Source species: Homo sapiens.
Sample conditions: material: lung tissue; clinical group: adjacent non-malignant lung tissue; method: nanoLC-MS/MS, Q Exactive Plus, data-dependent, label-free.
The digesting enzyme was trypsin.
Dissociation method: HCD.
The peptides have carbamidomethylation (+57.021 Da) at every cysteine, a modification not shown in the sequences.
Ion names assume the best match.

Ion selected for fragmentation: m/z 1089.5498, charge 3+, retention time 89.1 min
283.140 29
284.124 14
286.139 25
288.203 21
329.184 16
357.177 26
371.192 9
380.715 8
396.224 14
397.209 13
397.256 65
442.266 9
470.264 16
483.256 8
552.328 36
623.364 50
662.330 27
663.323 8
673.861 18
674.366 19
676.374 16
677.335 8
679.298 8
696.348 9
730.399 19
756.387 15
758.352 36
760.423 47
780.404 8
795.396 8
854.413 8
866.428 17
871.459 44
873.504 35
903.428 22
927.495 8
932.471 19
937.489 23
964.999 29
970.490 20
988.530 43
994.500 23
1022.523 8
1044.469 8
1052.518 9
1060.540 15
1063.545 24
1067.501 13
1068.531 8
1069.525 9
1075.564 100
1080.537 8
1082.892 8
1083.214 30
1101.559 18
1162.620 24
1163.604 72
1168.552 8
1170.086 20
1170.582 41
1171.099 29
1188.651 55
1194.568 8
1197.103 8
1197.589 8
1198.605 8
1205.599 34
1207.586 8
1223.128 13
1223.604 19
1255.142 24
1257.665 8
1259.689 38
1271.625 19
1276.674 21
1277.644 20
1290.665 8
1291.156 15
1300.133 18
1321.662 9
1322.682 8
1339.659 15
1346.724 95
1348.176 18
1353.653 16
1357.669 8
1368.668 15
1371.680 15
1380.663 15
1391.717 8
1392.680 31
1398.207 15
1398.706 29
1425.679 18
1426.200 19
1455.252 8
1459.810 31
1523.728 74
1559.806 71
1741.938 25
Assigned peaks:
- b15+, 1523.728
- y21++, 1170.582
- b14+, 1392.680
- precursor-H2O+++, 1083.214
- int PNA, 283.140
- y26++, 1398.706
- b4+, 357.177
- b3+, 286.139
- b11+, 1063.545
- b12+, 1162.620
- y17++, 937.489
- b20-H2O++, 994.500
- b18++, 903.428
- y2+, 288.203
- b13+, 1277.644
- y12++, 674.366
- y25++, 1348.176
- b28++, 1425.679
- b5+, 470.264
- a4+, 329.184
- y25-NH3++, 1339.659
- y24++, 1291.156
- b8+, 756.387
- int PNAL, 396.224
- int ADAL, 371.192
- b26++, 1321.662
- a5+, 442.266
- y19++, 1052.518
- y22-H2O++, 1197.103
- y27++, 1455.252
- int PNALS, 483.256
- y22-NH3++, 1197.589
Proposed sequence: VADALTNAVAHVDDMPNALSALSDLHAHKLR isolated at M+1 - strong
Modified residues: none; Calculated mass: 3264.6673 Da; Share of listed intensity explained: 29%; Bonds covered: 17 of 30; Source protein: Hemoglobin subunit alpha (HBA1, P69905); Residues whose order the peaks leave open: V1-D3, V9-A10, P16-A18, S20-H26, A27-H28, L30-R31